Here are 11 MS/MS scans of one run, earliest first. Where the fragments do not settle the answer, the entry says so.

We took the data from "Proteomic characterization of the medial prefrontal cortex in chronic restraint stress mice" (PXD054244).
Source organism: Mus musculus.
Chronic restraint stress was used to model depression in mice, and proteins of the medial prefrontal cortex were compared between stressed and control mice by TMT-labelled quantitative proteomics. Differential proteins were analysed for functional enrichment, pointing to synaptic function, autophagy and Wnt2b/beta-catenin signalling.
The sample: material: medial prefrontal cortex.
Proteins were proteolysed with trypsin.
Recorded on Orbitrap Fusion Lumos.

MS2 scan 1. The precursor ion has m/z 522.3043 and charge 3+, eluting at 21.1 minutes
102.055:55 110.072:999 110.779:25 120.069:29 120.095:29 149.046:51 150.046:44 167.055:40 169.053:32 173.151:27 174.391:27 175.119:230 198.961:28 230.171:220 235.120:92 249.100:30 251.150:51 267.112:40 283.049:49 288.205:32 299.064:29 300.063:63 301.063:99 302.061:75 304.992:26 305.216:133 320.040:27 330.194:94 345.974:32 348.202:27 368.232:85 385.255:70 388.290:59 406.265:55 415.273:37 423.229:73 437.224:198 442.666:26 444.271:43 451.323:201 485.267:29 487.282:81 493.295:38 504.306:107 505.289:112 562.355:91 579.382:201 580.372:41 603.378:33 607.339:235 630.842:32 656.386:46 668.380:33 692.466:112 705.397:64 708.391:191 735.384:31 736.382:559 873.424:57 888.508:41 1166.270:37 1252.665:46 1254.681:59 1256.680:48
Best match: (tmtpro)-TSNEHLQK(tmtpro) - 99%
Explained intensity: 54%
Backbone bonds with an ion: 7 of 7
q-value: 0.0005
Protein match: Nucleoprotein TPR (Tpr, F6ZDS4)
Measured neutral mass: 1563.891 Da
Order not fixed by the main ion series: none
Assignments: 451.32 = y1+; 579.38 = y2+; 692.47 = y3+; 406.27 = b1+; 493.30 = b2+; 607.34 = b3+; 736.38 = b4+; 437.22 = b5++; 562.36 = y2-NH3+; 708.39 = a4+; 249.10 = int EH-H2O; 251.15 = int HL; 267.11 = int EH; 102.06 = imm E; 110.07 = imm H; 305.22 = intact tag

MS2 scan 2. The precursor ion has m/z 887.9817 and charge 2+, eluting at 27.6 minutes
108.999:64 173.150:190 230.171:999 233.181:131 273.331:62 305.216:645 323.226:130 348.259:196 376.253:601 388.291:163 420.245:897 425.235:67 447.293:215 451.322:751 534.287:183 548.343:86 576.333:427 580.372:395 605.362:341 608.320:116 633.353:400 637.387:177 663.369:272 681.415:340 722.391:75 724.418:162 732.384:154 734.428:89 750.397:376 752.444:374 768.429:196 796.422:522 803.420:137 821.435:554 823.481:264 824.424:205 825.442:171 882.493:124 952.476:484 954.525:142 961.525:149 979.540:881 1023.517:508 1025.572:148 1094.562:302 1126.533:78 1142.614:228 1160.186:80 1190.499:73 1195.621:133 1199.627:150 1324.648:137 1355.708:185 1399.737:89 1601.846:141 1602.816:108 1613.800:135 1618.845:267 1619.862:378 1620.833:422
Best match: (tmtpro)-AAESSAMAATEK(tmtpro) - 99%
Explained intensity: 47%
Backbone bonds with an ion: 11 of 11
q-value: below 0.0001
Protein match: NADH dehydrogenase [ubiquinone] 1 alpha subcomplex subunit 7 (Ndufa7, Q9Z1P6)
Measured neutral mass: 1773.949 Da
Order not fixed by the main ion series: none
Assignments: 451.32 = y1+; 580.37 = y2+; 681.42 = y3+; 752.44 = y4+; 823.48 = y5+; 954.53 = y6+; 1025.57 = y7+; 1199.63 = y9+; 376.25 = b1+; 447.29 = b2+; 576.33 = b3+; 663.37 = b4+; 750.40 = b5+; 821.44 = b6+; 952.48 = b7+; 1023.52 = b8+; 1094.56 = b9+; 1324.65 = b11+; 734.43 = y4-H2O+; 732.38 = b5-H2O+; 803.42 = b6-H2O+; 348.26 = a1+; 548.34 = a3+; 305.22 = intact tag

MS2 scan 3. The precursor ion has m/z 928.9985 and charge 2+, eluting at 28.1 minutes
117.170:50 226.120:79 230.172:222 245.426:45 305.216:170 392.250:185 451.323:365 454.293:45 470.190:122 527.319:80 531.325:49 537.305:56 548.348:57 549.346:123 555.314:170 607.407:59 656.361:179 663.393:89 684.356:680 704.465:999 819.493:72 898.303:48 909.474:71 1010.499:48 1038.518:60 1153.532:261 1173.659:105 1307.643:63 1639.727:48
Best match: (tmtpro)-SYEPQEDPGVK(tmtpro) - 99%
Explained intensity: 82%
Backbone bonds with an ion: 9 of 10
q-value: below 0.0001
Protein match: Transaldolase (Taldo1, Q93092)
Measured neutral mass: 1855.982 Da
Order not fixed by the main ion series: P4-Q5
Assignments: 451.32 = y1+; 607.41 = y3+; 704.47 = y4+; 819.49 = y5+; 1173.66 = y8+; 392.25 = b1+; 555.31 = b2+; 684.36 = b3+; 909.47 = b5+; 1038.52 = b6+; 1153.53 = b7+; 1307.64 = b9+; 537.31 = b2-H2O+; 527.32 = a2+; 656.36 = a3+; 226.12 = int PQ; 470.19 = int PQED; 305.22 = intact tag

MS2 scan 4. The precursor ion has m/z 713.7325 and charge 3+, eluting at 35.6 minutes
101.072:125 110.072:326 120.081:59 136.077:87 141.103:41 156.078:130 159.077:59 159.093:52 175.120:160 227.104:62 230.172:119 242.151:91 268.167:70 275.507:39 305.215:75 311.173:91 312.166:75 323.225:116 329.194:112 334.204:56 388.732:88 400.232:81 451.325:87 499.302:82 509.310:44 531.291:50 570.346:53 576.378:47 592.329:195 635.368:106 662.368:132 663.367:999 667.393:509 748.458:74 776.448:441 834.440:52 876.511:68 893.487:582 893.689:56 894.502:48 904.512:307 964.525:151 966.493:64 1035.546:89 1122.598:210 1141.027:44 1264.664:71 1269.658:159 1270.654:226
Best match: (tmtpro)-TEGALQISAAPEPAVAPGR - 99%
Explained intensity: 67%
Backbone bonds with an ion: 13 of 18
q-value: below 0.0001
Protein match: SH3 and multiple ankyrin repeat domains protein 2 (Shank2, Q80Z38)
Measured neutral mass: 2138.176 Da
Order not fixed by the main ion series: T1-G3, S8-A9, P11-E12, P17-G18
Assignments: 175.12 = y1+; 329.19 = y3+; 400.23 = y4+; 499.30 = y5+; 570.35 = y6+; 667.39 = y7+; 334.20 = y7++; 893.49 = y9+; 964.53 = y10+; 1122.60 = y12+; 592.33 = b3+; 663.37 = b4+; 776.45 = b5+; 904.51 = b6+; 312.17 = y3-NH3+; 635.37 = a4+; 748.46 = a5+; 876.51 = a6+; 159.08 = int SA; 227.10 = int PE; 242.15 = int LQ; 268.17 = int PAV; 101.07 = imm Q; 305.22 = intact tag

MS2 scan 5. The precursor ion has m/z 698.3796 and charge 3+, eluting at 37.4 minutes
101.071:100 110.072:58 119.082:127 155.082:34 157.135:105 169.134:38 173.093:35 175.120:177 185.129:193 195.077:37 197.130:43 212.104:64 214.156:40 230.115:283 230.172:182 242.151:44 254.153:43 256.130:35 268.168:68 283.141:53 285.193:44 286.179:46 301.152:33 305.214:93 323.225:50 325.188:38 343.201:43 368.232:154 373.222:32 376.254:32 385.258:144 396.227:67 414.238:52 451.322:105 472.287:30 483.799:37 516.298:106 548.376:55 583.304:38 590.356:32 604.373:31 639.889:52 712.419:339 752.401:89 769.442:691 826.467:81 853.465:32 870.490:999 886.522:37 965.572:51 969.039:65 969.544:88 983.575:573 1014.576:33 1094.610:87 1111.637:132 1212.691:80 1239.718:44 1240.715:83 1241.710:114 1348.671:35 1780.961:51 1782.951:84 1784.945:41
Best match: (tmtpro)-AVDSSSMREDLFK(tmtpro) - 90%
Explained intensity: 8%
Backbone bonds with an ion: 4 of 12
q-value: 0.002
Protein match: Transcription elongation regulator 1 (Tcerg1, Q8CGF7)
Measured neutral mass: 2092.117 Da
Order not fixed by the main ion series: V2-D3, S4-M7, R8-F12
Assignments: 451.32 = y1+; 1111.64 = y6+; 752.40 = y10++; 376.25 = b1+; 590.36 = b3+; 1094.61 = y6-NH3+; 305.21 = intact tag
Likely co-fragmented peptide: (tmtpro)-K(tmtpro)DNIQAMVIVPTR/3 at m/z 698.42, with 175.12 = y1+; 373.22 = y3+; 472.29 = y4+; 886.52 = y8+; 1241.71 = y11+

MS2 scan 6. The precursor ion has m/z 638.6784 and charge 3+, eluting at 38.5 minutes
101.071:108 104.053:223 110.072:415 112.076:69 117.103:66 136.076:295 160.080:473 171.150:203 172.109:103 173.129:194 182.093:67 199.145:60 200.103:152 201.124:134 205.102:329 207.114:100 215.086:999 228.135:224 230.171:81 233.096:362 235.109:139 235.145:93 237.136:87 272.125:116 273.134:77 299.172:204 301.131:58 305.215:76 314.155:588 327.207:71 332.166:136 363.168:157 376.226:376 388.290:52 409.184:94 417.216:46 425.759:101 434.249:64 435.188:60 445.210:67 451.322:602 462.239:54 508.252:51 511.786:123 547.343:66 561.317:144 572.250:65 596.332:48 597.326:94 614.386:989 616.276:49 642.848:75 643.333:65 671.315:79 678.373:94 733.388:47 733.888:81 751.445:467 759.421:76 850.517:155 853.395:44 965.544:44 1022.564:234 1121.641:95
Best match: (tmtpro)-WEQSGAAEHYK(tmtpro) - 75%; none of these - 25%
Measured neutral mass: 1913.013 Da
Assignments: 451.32 = y1+; 614.39 = y2+; 751.45 = y3+; 376.23 = y3++; 1022.56 = y6+; 511.79 = y6++; 200.10 = int GAA; 272.13 = int AAE; 409.18 = int AAEH; 101.07 = imm Q; 110.07 = imm H; 136.08 = imm Y; 305.22 = intact tag

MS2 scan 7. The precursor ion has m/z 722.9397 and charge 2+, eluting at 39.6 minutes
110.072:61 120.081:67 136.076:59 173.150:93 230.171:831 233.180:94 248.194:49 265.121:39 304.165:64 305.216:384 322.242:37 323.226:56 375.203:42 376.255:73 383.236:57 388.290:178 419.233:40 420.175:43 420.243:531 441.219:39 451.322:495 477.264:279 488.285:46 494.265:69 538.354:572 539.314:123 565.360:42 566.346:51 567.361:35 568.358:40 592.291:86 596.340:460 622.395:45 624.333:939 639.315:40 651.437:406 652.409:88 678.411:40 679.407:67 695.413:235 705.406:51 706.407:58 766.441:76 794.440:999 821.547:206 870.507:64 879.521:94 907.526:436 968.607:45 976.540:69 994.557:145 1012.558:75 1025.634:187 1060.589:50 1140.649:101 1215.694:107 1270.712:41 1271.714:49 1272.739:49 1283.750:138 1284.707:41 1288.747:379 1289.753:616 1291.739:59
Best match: (tmtpro)-DGFVALSK(tmtpro) - 99%
Explained intensity: 58%
Backbone bonds with an ion: 6 of 7
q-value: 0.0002
Protein match: ATP-dependent RNA helicase DDX1 (Ddx1, Q91VR5)
Measured neutral mass: 1443.865 Da
Order not fixed by the main ion series: V4-A5
Assignments: 451.32 = y1+; 538.35 = y2+; 651.44 = y3+; 821.55 = y5+; 968.61 = y6+; 1025.63 = y7+; 420.24 = b1+; 477.26 = b2+; 624.33 = b3+; 794.44 = b5+; 907.53 = b6+; 994.56 = b7+; 976.54 = b7-H2O+; 596.34 = a3+; 766.44 = a5+; 304.17 = int GFV; 375.20 = int GFVA; 120.08 = imm F; 305.22 = intact tag

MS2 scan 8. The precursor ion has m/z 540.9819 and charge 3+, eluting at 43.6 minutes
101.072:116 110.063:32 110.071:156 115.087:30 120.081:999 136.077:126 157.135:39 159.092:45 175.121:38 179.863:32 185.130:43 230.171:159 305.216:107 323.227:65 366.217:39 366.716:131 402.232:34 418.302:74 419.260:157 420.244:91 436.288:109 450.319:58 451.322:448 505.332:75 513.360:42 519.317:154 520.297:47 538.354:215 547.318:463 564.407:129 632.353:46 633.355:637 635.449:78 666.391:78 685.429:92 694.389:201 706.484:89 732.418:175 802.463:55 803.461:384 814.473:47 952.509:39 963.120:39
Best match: (tmtpro)-NQFLEFSK(tmtpro) - 99%
Explained intensity: 47%
Backbone bonds with an ion: 7 of 7
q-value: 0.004
Measured neutral mass: 1619.924 Da
Order not fixed by the main ion series: none
Assignments: 451.32 = y1+; 538.35 = y2+; 685.43 = y3+; 814.47 = y4+; 419.26 = b1+; 547.32 = b2+; 694.39 = b3+; 666.39 = a3+; 101.07 = imm Q; 120.08 = imm F; 305.22 = intact tag

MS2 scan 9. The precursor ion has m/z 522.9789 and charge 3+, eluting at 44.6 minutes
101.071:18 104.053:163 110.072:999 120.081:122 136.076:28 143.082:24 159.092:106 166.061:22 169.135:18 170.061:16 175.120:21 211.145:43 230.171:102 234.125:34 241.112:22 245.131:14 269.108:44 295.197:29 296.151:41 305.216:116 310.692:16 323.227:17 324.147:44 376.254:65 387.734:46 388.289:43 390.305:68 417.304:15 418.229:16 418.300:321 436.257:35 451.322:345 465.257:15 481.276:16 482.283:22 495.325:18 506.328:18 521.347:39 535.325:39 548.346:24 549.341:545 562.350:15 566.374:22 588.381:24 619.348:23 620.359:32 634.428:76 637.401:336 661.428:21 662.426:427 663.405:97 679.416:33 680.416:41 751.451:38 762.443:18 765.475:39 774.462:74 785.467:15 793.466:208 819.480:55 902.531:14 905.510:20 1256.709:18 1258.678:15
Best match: (tmtpro)-LMIMHWK(tmtpro) - 99%
Explained intensity: 76%
Backbone bonds with an ion: 6 of 6
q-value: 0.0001
Protein match: Transcription elongation factor A protein-like 1 (Tceal1, Q921P9)
Measured neutral mass: 1565.915 Da
Order not fixed by the main ion series: none
Assignments: 451.32 = y1+; 637.40 = y2+; 774.46 = y3+; 387.73 = y3++; 905.51 = y4+; 418.30 = b1+; 549.34 = b2+; 662.43 = b3+; 793.47 = b4+; 310.69 = y2-NH3++; 390.31 = a1+; 521.35 = a2+; 634.43 = a3+; 765.48 = a4+; 241.11 = int MH-CO; 245.13 = int MI; 269.11 = int MH; 296.15 = int HW-CO; 324.15 = int HW; 104.05 = imm M; 110.07 = imm H; 159.09 = imm W; 305.22 = intact tag

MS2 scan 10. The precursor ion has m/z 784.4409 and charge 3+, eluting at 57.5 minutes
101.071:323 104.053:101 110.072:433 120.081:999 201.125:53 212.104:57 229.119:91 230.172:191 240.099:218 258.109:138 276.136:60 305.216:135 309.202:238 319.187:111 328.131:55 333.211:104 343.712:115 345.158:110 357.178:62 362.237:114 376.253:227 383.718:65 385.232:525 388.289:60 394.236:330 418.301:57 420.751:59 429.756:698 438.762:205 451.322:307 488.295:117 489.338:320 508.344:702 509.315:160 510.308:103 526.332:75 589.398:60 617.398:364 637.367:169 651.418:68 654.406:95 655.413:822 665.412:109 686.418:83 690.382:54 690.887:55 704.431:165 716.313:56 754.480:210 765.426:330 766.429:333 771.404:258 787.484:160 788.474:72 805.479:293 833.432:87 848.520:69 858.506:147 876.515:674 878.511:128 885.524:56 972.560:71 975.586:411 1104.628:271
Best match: (tmtpro)-ALQSTAVEQFSMVFGK(tmtpro) - 99%
Explained intensity: 56%
Backbone bonds with an ion: 14 of 15
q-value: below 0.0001
Protein match: Atypical kinase COQ8A, mitochondrial (Coq8a, Q60936)
Measured neutral mass: 2350.301 Da
Order not fixed by the main ion series: Q9-F10
Assignments: 451.32 = y1+; 508.34 = y2+; 655.41 = y3+; 754.48 = y4+; 885.52 = y5+; 972.56 = y6+; 376.25 = b1+; 489.34 = b2+; 617.40 = b3+; 704.43 = b4+; 805.48 = b5+; 876.52 = b6+; 975.59 = b7+; 1104.63 = b8+; 686.42 = b4-H2O+; 858.51 = b6-H2O+; 589.40 = a3+; 848.52 = a6+; 201.13 = int VE-CO; 229.12 = int VE; 240.10 = int EQ-H2O; 258.11 = int EQ; 276.14 = int QF; 357.18 = int VEQ; 101.07 = imm Q; 104.05 = imm M; 120.08 = imm F; 305.22 = intact tag

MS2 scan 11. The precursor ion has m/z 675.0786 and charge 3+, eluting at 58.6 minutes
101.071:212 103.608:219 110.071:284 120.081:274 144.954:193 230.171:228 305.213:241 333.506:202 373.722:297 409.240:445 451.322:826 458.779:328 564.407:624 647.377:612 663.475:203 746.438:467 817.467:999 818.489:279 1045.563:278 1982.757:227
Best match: (tmtpro)-QVDVAVEMIAVLK(tmtpro) - 99%
Explained intensity: 43%
Backbone bonds with an ion: 5 of 12
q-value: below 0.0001
Measured neutral mass: 2022.214 Da
Order not fixed by the main ion series: Q1-D3, A5-A10
Assignments: 451.32 = y1+; 564.41 = y2+; 663.48 = y3+; 647.38 = b3+; 746.44 = b4+; 101.07 = imm Q; 305.21 = intact tag